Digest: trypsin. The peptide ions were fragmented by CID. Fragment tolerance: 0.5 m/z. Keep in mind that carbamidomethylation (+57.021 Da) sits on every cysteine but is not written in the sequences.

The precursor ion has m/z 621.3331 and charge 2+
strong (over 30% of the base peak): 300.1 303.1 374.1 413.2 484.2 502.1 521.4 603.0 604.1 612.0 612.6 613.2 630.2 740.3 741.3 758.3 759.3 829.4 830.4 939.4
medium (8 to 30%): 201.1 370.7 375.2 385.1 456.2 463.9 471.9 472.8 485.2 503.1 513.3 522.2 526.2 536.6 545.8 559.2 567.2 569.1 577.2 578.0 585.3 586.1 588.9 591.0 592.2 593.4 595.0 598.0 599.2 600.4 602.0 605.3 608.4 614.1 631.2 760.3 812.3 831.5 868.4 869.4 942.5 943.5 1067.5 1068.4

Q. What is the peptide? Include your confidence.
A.
- AEVLAQQQAQR (0.99)

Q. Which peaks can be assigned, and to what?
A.
y6	758.3
y9++	521.4
y7	829.4
precursor-H2O++	612.0
y3	374.1
y4	502.1
y7 isotope	830.4
b5 or y4-H2O	484.2
y5	630.2
b9	939.4
y2	303.1
b3	300.1
b4	413.2
b7	740.3
y6 isotope	759.3
y8	942.5
b8	868.4
y8++	471.9
b10	1067.5
y8 isotope	943.5
b10 isotope	1068.4
b2	201.1
y4 isotope	503.1
a4	385.1
y7-NH3	812.3
y3 isotope	375.2
a5	456.2